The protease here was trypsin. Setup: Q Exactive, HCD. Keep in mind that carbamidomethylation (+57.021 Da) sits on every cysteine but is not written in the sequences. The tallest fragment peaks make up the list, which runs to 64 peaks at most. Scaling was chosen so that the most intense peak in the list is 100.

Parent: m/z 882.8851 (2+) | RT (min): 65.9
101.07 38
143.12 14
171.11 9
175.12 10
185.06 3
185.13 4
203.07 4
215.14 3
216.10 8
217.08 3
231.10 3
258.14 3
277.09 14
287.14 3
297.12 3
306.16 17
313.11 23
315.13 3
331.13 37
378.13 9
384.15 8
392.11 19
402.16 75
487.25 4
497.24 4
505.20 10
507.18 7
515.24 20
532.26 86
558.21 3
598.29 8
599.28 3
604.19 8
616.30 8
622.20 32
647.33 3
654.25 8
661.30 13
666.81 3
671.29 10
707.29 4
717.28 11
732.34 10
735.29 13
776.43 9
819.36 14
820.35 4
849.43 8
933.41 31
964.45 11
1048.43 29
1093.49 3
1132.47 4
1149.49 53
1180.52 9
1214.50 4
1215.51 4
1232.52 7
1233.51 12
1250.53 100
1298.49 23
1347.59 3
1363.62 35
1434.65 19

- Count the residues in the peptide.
  Residues: 16.

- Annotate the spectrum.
  y(1) at 175.12 | y(2) at 306.16 | y(4) at 532.26 | y(5) at 661.30 | y(6) at 732.34 | y(7) at 819.36 | y(8) at 933.41 | y(9) at 1048.43 | y(10) at 1149.49 | y(11) at 1250.53 | y(12) at 1363.62 | y(13) at 1434.65 | b(2) at 203.07 | b(3) at 331.13 | b(4) at 402.16 | b(5) at 515.24 | b(6) at 616.30 | b(12) at 1233.51 | y(10)-NH3 at 1132.47 | y(11)-H2O at 1232.52 | b(2)-H2O at 185.06 | b(3)-H2O at 313.11 | b(4)-H2O at 384.15 | b(5)-H2O at 497.24 | b(6)-H2O at 598.29 | b(6)-NH3 at 599.28 | b(12)-H2O at 1215.51 | a(5) at 487.25 | internal AL at 185.13 | internal LT at 215.14 | internal SQ at 216.10 | internal TD at 217.08 | internal SQA at 287.14 | immonium Q at 101.07

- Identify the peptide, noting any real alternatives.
  DSQALTTDNSAEPEMR
Conf.: 99%

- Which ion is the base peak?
  The ion y(11) gives the peak at m/z 1250.53; it corresponds to the last 11 residues (TTDNSAEPEMR), charge 1+.

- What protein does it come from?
  RING-type E3 ubiquitin transferase (RNF169, A0A8V0X3U0, Gallus gallus), residues 411 to 426.

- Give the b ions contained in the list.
  b2, b3, b4, b5, b6 and b12.

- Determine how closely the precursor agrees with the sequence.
  A theoretical m/z of 882.8889 puts the error at -4.3 ppm.